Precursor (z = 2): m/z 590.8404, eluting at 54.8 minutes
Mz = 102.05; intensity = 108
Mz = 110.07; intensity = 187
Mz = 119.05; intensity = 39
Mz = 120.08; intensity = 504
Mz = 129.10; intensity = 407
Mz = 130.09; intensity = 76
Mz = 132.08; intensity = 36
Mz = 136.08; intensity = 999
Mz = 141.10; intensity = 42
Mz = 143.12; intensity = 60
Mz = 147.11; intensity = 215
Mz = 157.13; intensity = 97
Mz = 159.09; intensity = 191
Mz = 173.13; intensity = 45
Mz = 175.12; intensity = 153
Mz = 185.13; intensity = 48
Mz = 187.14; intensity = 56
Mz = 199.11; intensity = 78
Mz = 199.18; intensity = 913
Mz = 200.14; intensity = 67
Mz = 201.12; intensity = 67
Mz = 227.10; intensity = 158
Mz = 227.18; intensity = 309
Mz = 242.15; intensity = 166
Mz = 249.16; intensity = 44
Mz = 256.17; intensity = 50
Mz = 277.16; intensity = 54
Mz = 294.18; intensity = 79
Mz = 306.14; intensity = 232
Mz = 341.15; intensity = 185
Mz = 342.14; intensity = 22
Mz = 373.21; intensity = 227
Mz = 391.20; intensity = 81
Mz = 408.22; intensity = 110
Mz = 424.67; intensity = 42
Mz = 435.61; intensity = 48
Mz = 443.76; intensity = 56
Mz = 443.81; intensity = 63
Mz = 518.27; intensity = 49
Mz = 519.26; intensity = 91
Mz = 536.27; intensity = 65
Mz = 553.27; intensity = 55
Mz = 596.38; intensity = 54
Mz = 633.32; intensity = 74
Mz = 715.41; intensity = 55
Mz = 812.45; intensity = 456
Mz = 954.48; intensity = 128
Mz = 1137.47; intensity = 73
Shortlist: {"IIAAYLQNFK": "99%"}
Modified residues: none
Precursor mass error: +0.9 ppm
Matched intensity: 61%
Backbone bonds with an ion: 5 of 9
Source protein: Uncharacterized protein (FUT82_12540, A0AAE6IVK4)
Fragment ions: {"120.08": "imm F", "129.10": "y1-H2O", "130.09": "y1-NH3", "136.08": "imm Y", "147.11": "y1", "157.13": "internal IA-CO", "185.13": "internal IA", "199.18": "a2", "227.18": "b2", "242.15": "internal LQ", "256.17": "internal IAA", "277.16": "y2-NH3", "294.18": "y2", "306.14": "internal AAY", "391.20": "y3-NH3", "408.22": "y3", "519.26": "y4-NH3", "536.27": "y4"}

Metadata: Recorded for this sample: material: cell pellet. Enzyme used for proteolysis: trypsin. The instrument used was Q Exactive.